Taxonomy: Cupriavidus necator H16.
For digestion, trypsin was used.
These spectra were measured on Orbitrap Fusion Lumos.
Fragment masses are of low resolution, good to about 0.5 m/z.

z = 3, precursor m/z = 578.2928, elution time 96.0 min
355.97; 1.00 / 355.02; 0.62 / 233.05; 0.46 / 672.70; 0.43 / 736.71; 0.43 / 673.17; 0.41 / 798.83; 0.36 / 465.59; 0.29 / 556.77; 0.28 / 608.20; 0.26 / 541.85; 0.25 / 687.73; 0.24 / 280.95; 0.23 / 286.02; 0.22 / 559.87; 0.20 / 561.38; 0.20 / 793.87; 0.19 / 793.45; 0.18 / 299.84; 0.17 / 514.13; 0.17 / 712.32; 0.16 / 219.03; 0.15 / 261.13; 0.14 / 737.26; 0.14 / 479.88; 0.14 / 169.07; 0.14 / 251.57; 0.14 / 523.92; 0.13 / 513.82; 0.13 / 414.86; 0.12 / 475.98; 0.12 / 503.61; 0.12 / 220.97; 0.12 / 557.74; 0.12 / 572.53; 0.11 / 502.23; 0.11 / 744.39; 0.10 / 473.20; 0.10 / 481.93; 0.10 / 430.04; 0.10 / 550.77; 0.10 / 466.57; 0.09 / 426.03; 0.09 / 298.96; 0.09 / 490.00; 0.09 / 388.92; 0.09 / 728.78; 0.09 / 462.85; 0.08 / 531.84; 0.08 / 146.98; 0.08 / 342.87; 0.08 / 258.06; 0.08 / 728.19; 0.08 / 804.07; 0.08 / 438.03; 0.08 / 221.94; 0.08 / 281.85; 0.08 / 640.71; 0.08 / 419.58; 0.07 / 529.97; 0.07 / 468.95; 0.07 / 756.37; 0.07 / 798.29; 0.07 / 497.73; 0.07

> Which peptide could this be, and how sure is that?
1. M[Oxidation]LQEAVDSLLDNGRR, probability 99%

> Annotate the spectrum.
233.05 a2 | 672.70 y12^2+ | 736.71 y13^2+ | 793.45 y14^2+ | 261.13 b2 | 502.23 y4 or b9^2+